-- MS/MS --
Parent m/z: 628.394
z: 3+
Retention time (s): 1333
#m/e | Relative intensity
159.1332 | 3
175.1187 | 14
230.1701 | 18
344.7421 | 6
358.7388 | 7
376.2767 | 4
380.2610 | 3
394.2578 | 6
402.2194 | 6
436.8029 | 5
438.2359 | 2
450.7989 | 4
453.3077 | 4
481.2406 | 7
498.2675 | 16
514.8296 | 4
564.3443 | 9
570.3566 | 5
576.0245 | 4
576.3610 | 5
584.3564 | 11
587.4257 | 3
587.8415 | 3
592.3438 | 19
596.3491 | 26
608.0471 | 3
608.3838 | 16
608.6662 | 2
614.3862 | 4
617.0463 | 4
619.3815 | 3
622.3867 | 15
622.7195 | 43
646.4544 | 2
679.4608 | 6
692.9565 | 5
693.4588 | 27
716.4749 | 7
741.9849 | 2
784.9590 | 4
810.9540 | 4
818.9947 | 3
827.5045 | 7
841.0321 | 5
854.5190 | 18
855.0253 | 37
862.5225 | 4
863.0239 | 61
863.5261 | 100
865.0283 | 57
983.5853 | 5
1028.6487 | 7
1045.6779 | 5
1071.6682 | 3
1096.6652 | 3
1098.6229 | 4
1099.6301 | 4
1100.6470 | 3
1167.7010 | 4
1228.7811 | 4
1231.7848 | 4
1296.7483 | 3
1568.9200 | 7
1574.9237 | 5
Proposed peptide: (+229.16)-K(+229.16)EAIQK(+229.16)PPER
Est. probability: 99%
PTMs: a TMT 6/10/11-plex tag on the N-terminus, a TMT 6/10/11-plex tag on K1 and a TMT 6/10/11-plex tag on K6
Monoisotopic mass: 1882.1609 Da
Matched intensity: 35%
Backbone bonds with an ion: 8 of 9
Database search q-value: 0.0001
Peaks accounted for:
175.1187 → y1
230.1701 → cleaved tag
358.7388 → b2 2+
394.2578 → b3 2+
450.7989 → b4 2+
481.2406 → y4-NH3
498.2675 → y4
514.8296 → b5 2+
584.3564 → y8 2+
587.4257 → b1
622.3867 → p-H2O 3+
622.7195 → p-NH3 3+
693.4588 → b6 2+
716.4749 → b2
741.9849 → b7 2+
855.0253 → b9 2+
983.5853 → y6
1028.6487 → b5
1096.6652 → y7
1167.7010 → y8
1296.7483 → y9

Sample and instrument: The sample originates from Felis catus. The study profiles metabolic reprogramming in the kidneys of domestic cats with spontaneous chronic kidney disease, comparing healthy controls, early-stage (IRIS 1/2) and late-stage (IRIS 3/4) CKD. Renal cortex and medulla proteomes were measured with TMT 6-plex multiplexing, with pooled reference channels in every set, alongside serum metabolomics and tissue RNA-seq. Peptides were generated by digestion with trypsin. Tandem mass spectra were obtained on Orbitrap Fusion Lumos.